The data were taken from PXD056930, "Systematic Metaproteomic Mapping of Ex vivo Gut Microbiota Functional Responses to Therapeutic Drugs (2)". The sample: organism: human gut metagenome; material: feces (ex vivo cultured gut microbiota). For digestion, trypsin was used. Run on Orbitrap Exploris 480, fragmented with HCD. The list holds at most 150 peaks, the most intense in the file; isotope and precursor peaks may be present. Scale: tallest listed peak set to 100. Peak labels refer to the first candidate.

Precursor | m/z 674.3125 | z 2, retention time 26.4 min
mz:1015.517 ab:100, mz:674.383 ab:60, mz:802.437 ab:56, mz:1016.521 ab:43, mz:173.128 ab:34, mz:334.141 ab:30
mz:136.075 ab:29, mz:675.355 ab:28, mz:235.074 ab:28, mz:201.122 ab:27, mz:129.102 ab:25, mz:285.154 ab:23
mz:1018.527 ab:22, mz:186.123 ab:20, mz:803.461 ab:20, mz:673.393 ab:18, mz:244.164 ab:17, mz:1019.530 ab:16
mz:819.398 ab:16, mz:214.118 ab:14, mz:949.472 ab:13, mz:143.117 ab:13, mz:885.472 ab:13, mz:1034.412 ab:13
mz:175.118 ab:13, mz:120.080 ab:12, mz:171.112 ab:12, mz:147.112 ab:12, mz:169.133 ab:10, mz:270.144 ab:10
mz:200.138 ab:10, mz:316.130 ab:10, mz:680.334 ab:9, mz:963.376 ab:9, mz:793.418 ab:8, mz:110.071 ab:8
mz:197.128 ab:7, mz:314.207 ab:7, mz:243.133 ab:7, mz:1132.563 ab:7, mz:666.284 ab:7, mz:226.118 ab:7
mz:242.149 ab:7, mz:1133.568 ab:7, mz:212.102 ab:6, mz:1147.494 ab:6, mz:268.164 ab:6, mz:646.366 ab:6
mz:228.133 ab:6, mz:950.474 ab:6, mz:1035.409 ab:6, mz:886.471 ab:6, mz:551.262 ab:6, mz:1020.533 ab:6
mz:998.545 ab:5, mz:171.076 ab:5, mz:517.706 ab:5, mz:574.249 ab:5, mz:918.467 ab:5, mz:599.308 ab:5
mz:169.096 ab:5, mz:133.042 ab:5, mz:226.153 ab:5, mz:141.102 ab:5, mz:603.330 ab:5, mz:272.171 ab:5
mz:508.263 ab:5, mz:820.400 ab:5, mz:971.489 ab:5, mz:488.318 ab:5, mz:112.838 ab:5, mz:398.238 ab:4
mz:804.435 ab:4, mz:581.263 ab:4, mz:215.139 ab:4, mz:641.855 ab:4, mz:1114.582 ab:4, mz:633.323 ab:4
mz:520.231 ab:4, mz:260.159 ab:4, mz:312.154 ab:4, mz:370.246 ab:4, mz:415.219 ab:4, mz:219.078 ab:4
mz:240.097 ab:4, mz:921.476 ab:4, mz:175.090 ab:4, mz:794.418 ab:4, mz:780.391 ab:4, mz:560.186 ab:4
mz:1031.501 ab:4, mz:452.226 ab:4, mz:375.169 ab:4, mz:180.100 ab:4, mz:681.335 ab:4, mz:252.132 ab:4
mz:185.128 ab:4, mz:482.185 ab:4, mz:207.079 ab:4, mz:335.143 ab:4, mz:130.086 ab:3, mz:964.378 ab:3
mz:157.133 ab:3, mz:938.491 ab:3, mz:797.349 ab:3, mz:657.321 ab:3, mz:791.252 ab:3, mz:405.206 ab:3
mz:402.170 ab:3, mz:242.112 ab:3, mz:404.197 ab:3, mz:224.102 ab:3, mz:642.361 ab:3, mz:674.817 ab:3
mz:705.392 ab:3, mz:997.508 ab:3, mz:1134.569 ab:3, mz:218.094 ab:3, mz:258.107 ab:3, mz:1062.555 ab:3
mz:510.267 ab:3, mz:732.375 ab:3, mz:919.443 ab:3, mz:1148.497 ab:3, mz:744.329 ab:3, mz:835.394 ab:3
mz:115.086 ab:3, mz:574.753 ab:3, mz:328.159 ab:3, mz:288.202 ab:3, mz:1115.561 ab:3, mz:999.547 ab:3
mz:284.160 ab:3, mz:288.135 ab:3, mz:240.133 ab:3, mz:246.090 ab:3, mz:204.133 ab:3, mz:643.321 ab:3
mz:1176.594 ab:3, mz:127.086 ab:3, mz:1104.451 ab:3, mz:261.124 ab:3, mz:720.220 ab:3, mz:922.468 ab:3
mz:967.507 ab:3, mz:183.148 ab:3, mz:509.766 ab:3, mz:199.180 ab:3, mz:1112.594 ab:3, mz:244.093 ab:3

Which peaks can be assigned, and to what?
173.13 a2, 201.12 b2, 129.10 y1-H2O, 244.16 y2, 1034.41 y8, 120.08 immonium F, 147.11 y1, 963.38 y7, 110.07 immonium H, 314.21 b3, 666.28 y5, 1147.49 y9, 1035.41 y8 iso1, 551.26 y4, 517.71 y8^2+, 574.25 y9^2+, 133.04 immonium C(cam), 226.15 y2-H2O, 482.19 y7^2+, 130.09 y1-NH3, 964.38 y7 iso1, 797.35 b7, 402.17 y6^2+, 404.20 y3, 1148.50 y9 iso1, 574.75 y9^2+ iso1, 1104.45 b9

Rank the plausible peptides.
SLLAC(+57.02)HDFC(+57.02)PK, 0.99

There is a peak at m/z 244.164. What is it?
m/z 244.164 is y2: the last 2 residues (PK), charge 1+.

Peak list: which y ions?
y1, y2, y3, y4, y5, y6, y7, y8 and y9.

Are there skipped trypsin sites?
It has none.